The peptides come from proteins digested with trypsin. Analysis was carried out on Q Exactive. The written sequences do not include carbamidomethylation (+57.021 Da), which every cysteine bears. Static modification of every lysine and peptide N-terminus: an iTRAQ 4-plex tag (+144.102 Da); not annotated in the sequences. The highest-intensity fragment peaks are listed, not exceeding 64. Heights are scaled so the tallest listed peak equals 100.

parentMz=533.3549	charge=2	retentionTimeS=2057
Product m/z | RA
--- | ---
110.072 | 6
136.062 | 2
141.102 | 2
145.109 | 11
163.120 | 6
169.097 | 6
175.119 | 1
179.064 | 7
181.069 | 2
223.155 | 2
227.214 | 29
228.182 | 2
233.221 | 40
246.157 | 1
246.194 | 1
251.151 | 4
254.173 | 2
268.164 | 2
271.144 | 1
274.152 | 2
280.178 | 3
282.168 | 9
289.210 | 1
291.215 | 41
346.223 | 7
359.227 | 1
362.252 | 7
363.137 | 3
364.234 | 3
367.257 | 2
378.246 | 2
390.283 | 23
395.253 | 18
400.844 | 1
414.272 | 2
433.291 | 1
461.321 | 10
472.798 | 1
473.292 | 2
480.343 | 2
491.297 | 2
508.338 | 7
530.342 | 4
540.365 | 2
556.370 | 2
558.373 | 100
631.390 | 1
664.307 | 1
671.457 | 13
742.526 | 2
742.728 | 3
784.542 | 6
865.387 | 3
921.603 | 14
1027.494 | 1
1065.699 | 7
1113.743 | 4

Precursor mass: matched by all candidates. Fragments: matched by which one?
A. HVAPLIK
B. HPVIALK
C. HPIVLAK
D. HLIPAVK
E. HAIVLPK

D: HLIPAVK. A count of matched b and y ions gives 3 for A, 3 for B, 4 for C, 9 for D and 3 for E.

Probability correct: 0.99
Matched peaks: 291.215 (y1), 390.283 (y2), 461.321 (y3), 558.373 (y4), 671.457 (y5), 784.542 (y6), 282.168 (b1), 395.253 (b2), 508.338 (b3), 540.365 (y4-H2O), 254.173 (a1), 367.257 (a2), 480.343 (a3), 1065.699 (precursor), 141.102 (int(PA-CO)), 169.097 (int(PA)), 268.164 (int(PAV)), 110.072 (immonium H), 145.109 (intact tag)